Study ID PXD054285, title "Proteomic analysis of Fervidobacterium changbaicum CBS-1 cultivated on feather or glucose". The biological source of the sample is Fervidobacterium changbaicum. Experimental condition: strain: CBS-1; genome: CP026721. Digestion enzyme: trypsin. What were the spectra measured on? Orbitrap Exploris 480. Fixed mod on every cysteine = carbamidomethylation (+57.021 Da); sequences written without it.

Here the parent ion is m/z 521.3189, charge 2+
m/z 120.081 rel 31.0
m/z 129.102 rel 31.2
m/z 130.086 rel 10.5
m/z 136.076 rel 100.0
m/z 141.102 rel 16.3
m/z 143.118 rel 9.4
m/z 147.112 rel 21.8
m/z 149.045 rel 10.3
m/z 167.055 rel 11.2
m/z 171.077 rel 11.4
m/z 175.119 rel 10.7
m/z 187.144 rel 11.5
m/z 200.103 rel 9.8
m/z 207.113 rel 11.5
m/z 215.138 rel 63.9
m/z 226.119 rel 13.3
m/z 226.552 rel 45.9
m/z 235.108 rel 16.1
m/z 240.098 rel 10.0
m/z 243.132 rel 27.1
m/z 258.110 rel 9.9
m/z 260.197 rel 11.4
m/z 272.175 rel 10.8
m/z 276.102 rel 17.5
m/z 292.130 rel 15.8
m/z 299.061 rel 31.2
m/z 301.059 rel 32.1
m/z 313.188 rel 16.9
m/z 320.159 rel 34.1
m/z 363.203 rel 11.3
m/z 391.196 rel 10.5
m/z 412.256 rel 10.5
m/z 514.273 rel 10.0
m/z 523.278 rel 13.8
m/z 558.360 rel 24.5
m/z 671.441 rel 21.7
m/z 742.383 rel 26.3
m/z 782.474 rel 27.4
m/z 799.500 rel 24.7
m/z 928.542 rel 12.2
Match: LEQLAQVIK (99%)
Modified residues: none | Theoretical neutral mass: 1040.6230 Da | Precursor mass error: +0.2 ppm | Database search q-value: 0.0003 | Taxon: Fervidobacterium changbaicum | Observed mass: 1040.623 Da
Peaks accounted for: 215.14 -> a2 | 129.10 -> y1-H2O | 782.47 -> y7-NH3 | 243.13 -> b2 | 799.50 -> y7 | 558.36 -> y5 | 147.11 -> y1 | 671.44 -> y6 | 313.19 -> int QLA | 928.54 -> y8 | 260.20 -> y2 | 130.09 -> y1-NH3 | 412.26 -> int LAQV